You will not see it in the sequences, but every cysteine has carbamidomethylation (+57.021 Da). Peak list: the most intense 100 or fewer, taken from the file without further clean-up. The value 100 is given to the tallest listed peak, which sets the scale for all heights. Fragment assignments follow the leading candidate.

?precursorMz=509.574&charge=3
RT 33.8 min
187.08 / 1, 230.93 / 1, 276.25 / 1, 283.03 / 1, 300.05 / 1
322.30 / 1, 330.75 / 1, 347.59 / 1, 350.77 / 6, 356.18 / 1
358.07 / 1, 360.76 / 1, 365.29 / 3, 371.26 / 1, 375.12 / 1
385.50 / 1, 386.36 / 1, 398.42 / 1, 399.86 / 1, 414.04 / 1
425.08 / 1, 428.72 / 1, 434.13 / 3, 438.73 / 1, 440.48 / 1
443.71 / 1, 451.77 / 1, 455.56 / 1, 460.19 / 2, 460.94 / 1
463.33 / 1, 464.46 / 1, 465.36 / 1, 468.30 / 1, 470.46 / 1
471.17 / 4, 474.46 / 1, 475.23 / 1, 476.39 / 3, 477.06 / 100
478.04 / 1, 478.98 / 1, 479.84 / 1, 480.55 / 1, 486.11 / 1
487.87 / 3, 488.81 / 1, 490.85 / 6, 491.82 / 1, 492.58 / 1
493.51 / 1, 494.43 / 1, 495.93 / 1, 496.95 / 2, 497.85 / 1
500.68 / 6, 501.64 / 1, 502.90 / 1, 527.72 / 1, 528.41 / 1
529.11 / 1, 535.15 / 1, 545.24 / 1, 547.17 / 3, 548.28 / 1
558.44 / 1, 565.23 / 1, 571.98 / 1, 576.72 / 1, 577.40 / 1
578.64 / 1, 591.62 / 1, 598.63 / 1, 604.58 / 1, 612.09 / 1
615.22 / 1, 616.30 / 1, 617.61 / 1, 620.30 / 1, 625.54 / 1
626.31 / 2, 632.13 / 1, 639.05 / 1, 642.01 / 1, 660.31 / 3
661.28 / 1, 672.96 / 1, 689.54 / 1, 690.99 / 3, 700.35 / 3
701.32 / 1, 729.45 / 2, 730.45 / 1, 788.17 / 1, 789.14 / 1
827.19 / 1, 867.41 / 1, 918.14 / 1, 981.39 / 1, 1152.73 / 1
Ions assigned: 700.35 -> y6; 350.77 -> y6 2+; 434.13 -> y7 2+; 490.85 -> y8 2+; 547.17 -> b5; 660.31 -> b6; 690.99 -> b12 2+; 729.45 -> b7-H3PO4; 365.29 -> b7-H3PO4 2+; 477.06 -> p-H3PO4 3+; 548.28 -> b5 13C; 661.28 -> b6 13C; 701.32 -> y6 13C; 730.45 -> b7-H3PO4 13C
Peptide call: RSSSELS(+79.97)PEVVEK
How sure: 0.99
Other candidates: none close
Chemical formula: C60H104N17O27P
Monoisotopic mass: 1525.7025 Da
Backbone bonds with an ion: 4 of 12
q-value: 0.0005
Protein: Serine/arginine repetitive matrix protein 2 (Srrm2, Q8BTI8)
Protein's organism: Mus musculus

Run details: Sample: Mus musculus. Experimental condition: run type: fraction series; material: testis; extract: phosphopeptides, SCX-IMAC enrichment; fraction: 10. Enzyme used for proteolysis: trypsin. Acquisition: CID on LTQ Orbitrap. Fragments were measured at unit resolution, so match them within 0.5 m/z.